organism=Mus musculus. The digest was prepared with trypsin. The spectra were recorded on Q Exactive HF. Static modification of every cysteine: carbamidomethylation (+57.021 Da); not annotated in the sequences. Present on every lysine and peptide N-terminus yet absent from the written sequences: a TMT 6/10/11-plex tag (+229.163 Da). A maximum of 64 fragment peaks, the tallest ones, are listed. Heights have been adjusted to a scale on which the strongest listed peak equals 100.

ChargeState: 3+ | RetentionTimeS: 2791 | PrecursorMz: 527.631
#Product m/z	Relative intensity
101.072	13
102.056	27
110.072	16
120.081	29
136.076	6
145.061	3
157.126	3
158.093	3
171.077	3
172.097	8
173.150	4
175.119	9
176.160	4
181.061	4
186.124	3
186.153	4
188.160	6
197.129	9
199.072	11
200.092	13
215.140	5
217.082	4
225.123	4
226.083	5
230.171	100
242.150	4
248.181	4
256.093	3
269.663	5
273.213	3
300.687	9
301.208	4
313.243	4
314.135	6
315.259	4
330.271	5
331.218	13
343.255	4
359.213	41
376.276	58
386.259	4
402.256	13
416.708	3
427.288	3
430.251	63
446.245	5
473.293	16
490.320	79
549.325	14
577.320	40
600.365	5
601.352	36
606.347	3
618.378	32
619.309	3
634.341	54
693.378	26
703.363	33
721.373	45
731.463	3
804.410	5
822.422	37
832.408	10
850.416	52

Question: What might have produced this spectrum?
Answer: EAFGSELQNK
Est. probability: 99%
Other possibilities: none found

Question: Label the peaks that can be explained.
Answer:
y1: 376.276
y2: 490.320
y3: 618.378
y4: 731.463
b1: 359.213
b2: 430.251
b3: 577.320
b4: 634.341
b5: 721.373
b6: 850.416
y2-NH3: 473.293
y3-H2O: 600.365
y3-NH3: 601.352
b5-H2O: 703.363
b6-H2O: 832.408
a1: 331.218
a2: 402.256
a3: 549.325
a4: 606.347
a5: 693.378
a6: 822.422
int(GS): 145.061
int(SE-H2O): 199.072
int(SE): 217.082
int(LQ): 242.150
imm(Q): 101.072
imm(E): 102.056
imm(F): 120.081
tag ion: 230.171

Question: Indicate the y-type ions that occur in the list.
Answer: y1, y2, y3 and y4.

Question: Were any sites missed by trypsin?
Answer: No missed cleavages.

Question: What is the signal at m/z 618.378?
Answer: It is y3 at m/z 618.378: the last 3 residues (QNK), charge 1+.